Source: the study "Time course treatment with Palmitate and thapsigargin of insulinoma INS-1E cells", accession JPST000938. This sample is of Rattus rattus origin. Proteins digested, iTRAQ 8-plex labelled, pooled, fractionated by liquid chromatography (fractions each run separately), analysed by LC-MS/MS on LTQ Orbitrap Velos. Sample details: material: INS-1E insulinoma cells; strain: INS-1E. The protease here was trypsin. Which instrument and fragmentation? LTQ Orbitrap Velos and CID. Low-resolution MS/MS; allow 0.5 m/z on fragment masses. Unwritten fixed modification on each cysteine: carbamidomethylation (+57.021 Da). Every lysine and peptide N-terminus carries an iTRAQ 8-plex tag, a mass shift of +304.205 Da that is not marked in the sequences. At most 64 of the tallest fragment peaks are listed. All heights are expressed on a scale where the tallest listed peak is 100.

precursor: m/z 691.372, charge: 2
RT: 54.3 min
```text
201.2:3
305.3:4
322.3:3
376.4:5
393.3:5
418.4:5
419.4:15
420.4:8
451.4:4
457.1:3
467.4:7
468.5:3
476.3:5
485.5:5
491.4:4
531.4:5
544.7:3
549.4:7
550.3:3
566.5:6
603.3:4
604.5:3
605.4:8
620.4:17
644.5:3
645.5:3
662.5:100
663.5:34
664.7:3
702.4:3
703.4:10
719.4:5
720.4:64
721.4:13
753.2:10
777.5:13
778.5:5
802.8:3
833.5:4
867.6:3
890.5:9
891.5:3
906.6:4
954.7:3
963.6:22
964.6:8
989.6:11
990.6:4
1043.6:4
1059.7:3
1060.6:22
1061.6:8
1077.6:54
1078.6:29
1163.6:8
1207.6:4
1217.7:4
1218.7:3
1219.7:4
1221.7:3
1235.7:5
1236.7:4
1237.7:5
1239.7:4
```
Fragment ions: 322.3 y2 +FR, 393.3 y3 +A, 549.4 y5 +GV, 662.5 y6 +L, 777.5 y7 +D, 906.6 y8 +E, 963.6 y9 +G, 419.4 b1 +N, 476.3 b2 +G, 605.4 b3 +E, 720.4 b4 +D, 833.5 b5 +L, 890.5 b6 +G, 989.6 b7 +V, 1060.6 b8 +A, 1207.6 b9 +F, 305.3 y2-NH3, 376.4 y3-NH3, 531.4 y5-H2O, 644.5 y6-H2O, 645.5 y6-NH3, 702.4 b4-H2O, 703.4 b4-NH3, 1043.6 b8-NH3, 550.3 y5 iso1, 663.5 y6 iso1, 721.4 b4 iso1, 778.5 y7 iso1, 891.5 b6 iso1, 964.6 y9 iso1, 990.6 b7 iso1, 1061.6 b8 iso1
Rank 1: NGEDLGVAFR
Match confidence: 0.99
Competing matches: none
Modifications: only the fixed ones; Calculated mass: 1380.7304 Da; Explained intensity: 64%; Cleavages seen: 9 of 9; Source protein: Heterogeneous nuclear ribonucleoprotein U-like protein 2 (Hnrnpul2, A6HZV0); Location: 390-399; Observed mass: 1380.729 Da